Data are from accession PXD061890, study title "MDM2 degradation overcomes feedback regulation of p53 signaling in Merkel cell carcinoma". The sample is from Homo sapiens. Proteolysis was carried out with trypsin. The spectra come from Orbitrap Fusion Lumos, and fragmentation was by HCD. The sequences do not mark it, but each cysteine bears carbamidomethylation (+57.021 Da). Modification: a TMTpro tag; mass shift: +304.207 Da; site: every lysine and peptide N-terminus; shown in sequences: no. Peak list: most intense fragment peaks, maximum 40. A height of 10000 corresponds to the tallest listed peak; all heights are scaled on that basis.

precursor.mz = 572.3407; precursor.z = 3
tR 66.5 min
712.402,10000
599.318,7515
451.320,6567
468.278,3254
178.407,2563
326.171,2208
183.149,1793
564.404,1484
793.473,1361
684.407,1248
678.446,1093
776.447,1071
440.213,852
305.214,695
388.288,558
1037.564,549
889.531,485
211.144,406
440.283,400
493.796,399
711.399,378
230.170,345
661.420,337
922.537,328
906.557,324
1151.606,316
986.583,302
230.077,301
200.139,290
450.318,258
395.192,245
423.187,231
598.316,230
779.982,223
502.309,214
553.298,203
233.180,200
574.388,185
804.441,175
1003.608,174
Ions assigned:
* 451.32 = y1
* 564.40 = y2
* 678.45 = y3
* 793.47 = y4
* 906.56 = y5
* 1003.61 = y6
* 502.31 = y6++
* 468.28 = b1
* 599.32 = b2
* 712.40 = b3
* 922.54 = b5
* 1037.56 = b6
* 1151.61 = b7
* 661.42 = y3-NH3
* 776.45 = y4-NH3
* 889.53 = y5-NH3
* 986.58 = y6-NH3
* 493.80 = y6-NH3++
* 440.28 = a1
* 684.41 = a3
* 183.15 = internal LP-CO
* 211.14 = internal LP
* 230.08 = internal DN
* 326.17 = internal PLD
* 440.21 = internal PLDN
* 553.30 = internal PLDNL
* 305.21 = cleaved tag
Proposed sequence: YMLPLDNLK
Match confidence: firm
Next best: n/a
Explained intensity: 88%
Precursor neutral mass: 1714.000 Da